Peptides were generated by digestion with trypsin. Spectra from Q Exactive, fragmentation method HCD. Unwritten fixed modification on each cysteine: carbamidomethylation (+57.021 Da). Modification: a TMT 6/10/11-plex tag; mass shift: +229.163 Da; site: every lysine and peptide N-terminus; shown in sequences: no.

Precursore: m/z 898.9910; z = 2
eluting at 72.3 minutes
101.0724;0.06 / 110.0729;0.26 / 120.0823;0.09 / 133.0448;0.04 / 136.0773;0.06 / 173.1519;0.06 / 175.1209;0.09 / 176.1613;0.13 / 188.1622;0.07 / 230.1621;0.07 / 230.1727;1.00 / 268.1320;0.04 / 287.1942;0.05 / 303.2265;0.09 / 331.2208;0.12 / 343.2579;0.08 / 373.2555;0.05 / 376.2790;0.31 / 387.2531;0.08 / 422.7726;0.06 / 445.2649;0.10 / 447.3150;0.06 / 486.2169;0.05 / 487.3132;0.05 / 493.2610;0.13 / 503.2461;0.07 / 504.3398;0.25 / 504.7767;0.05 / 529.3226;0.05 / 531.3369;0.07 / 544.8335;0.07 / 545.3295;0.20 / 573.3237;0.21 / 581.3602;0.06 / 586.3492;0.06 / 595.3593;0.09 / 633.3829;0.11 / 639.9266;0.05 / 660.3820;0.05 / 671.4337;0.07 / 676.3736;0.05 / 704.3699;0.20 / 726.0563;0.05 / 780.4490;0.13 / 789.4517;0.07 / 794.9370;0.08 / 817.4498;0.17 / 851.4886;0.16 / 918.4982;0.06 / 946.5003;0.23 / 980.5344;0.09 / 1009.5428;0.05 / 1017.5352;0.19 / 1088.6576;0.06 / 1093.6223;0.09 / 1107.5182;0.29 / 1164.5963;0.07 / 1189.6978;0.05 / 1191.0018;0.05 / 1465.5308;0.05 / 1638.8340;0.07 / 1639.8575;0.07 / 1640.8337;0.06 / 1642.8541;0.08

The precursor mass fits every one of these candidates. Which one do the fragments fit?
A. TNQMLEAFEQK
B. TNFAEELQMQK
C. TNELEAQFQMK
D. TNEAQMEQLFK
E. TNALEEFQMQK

A fits best. b and y ions matched: 15 for A, 4 for B, 3 for C, 3 for D and 4 for E.

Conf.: 99%
What each peak is: 101.07 [immonium Q]; 120.08 [immonium F]; 230.17 [intact tag]; 303.23 [a1]; 331.22 [b1]; 376.28 [y1]; 445.26 [b2]; 487.31 [y2-NH3]; 504.34 [y2]; 545.33 [a3]; 573.32 [b3]; 633.38 [y3]; 676.37 [a4]; 704.37 [b4]; 780.45 [y4]; 789.45 [a5]; 817.45 [b5]; 851.49 [y5]; 918.50 [a6]; 946.50 [b6]; 980.53 [y6]; 1017.54 [b7]; 1093.62 [y7]; 1164.60 [b8]